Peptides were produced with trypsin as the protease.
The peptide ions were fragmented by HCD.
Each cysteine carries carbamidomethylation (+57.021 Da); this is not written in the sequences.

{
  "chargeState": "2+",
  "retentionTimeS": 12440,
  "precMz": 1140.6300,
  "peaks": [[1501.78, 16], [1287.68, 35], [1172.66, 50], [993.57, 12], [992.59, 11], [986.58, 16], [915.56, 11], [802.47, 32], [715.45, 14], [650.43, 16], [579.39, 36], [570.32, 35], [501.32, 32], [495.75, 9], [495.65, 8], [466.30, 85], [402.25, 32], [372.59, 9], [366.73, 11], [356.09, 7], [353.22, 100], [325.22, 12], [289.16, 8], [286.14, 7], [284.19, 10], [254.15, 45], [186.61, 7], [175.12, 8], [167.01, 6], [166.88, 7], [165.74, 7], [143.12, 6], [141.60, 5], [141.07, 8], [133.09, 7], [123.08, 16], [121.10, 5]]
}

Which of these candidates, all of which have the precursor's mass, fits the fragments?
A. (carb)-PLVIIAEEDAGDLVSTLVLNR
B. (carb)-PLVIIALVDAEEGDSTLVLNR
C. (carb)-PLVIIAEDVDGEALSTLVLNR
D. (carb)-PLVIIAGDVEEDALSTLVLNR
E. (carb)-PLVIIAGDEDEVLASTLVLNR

The answer is (carb)-PLVIIAEDVDGEALSTLVLNR, option C. The counts of b and y ions that match are 13 for A, 12 for B, 17 for C, 14 for D and 13 for E.

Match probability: 0.99
Fragment annotation: 141.07 [b1], 175.12 [y1], 254.15 [b2], 289.16 [y2], 325.22 [a3], 353.22 [b3], 402.25 [y3], 466.30 [b4], 501.32 [y4], 579.39 [b5], 650.43 [b6], 715.45 [y6], 802.47 [y7], 915.56 [y8], 993.57 [b9], 1172.66 [y11], 1287.68 [y12], 1501.78 [y14]